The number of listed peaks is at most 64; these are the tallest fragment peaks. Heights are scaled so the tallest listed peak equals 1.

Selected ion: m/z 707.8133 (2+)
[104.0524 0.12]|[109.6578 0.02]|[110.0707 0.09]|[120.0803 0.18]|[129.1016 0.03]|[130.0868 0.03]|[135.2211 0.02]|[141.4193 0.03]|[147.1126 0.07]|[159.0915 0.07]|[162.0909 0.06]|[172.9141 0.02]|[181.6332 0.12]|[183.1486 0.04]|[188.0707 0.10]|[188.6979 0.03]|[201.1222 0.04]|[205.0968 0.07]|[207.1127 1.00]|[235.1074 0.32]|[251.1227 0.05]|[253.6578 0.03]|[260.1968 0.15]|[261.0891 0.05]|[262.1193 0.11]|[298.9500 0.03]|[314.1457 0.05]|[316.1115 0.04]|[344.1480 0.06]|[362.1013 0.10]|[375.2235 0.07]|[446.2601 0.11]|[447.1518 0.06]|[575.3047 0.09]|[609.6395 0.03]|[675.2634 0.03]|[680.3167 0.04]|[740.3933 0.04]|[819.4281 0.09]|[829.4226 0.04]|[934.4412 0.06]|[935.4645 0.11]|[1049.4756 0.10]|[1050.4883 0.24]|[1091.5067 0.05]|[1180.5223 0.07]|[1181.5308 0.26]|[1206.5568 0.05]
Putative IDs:
1. SFMDDLMEADIK 0.99
Modifications: none | Elemental formula: C60H95N13O22S2 | Calculated monoisotopic mass: 1413.6156 Da | Matched intensity: 57% | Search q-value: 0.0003 | Precursor neutral mass: 1413.612 Da
Matched peaks: imm M 104.0524, imm F 120.0803, y1-H2O 129.1016, y1-NH3 130.0868, y1 147.1126, a2 207.1127, b2 235.1074, y2 260.1968, internal-ME 261.0891, internal-EAD 316.1115, internal-MDD 362.1013, y3 375.2235, y4 446.2601, internal-MEAD 447.1518, y5 575.3047, y7 819.4281, y9 1049.4756, y10 1180.5223

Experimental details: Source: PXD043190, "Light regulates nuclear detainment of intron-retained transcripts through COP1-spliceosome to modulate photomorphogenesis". The sample was taken from Arabidopsis thaliana. Experimental condition: genotype: DCS2 overexpression (YFP tag); treatment: immunoprecipitation bait DCS2 (YFP tag). Proteolysis: trypsin. The mass spectrometer used was Orbitrap Fusion, with HCD as the fragmentation method.